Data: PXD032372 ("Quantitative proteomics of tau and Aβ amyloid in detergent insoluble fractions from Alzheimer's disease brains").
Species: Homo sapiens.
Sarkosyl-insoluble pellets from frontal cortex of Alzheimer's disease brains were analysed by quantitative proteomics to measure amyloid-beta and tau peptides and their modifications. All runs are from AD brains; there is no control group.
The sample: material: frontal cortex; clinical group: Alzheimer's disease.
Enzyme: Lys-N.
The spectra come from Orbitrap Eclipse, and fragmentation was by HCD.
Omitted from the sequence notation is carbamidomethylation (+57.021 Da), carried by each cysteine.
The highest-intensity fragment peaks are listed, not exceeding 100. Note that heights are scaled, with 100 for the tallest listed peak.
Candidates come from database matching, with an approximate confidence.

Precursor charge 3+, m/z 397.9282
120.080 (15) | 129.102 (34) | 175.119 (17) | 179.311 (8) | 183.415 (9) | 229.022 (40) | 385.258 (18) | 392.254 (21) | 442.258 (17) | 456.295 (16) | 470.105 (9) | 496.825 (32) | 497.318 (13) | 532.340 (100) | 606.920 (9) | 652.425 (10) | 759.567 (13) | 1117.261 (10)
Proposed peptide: KAARLPVAPLR [99%]
Modifications: none
Chemical formula: C54H98N18O12
Theoretical neutral mass: 1190.7612 Da
Matched intensity: 55%
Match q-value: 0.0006
Stretches of unproven order: A3-L5, P6-V7, P9-L10
Peak labels: y10^2 at 532.340, y9^2 at 496.825, precursor-17^3 at 392.254, y3 at 385.258, y1 at 175.119, y4 at 456.295, y6 at 652.425